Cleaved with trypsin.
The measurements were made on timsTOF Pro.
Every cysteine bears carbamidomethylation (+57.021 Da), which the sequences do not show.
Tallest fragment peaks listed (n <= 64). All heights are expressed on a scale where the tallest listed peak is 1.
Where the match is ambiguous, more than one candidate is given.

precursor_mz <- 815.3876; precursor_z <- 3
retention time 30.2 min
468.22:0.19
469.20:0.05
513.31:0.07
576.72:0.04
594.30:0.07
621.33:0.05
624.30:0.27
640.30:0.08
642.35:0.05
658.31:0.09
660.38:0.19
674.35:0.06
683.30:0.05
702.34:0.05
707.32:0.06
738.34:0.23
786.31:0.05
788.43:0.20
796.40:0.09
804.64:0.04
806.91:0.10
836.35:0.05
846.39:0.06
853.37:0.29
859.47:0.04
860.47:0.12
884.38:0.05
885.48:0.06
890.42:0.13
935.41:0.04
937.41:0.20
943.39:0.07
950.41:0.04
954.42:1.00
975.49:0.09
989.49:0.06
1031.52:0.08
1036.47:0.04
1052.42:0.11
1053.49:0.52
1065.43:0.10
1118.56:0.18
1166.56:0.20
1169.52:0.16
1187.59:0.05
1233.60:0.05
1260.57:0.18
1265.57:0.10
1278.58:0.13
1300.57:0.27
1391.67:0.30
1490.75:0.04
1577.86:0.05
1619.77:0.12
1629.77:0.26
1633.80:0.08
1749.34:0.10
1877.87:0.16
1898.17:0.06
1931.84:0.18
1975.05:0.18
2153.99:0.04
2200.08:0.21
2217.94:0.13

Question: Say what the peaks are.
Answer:
468.22 y4
624.30 y6 +GV
738.34 y7 +N
853.37 y8 +D
954.42 y9 +T
1053.49 y10 +V
1166.56 y11 +L
707.32 y13++ +SC
1931.84 y18
2217.94 y22
513.31 b6
660.38 b7 +F
788.43 b8 +Q
859.47 b9 +A
1031.52 b11 +DG
1118.56 b12 +S
1278.58 b13 +C
1391.67 b14 +L
1490.75 b15 +V
1877.87 b19
674.35 y7-CH4SO
836.35 y8-NH3
890.42 y9-CH4SO
469.20 y9-NH3++
989.49 y10-CH4SO
1036.47 y10-NH3
884.38 y17-NH3++
2153.99 y22-CH4SO
642.35 b7-H2O
1260.57 b13-H2O

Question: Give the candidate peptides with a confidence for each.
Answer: LLSGAAFQADGSCLVTDNGVSSM[Oxidation]K (confident)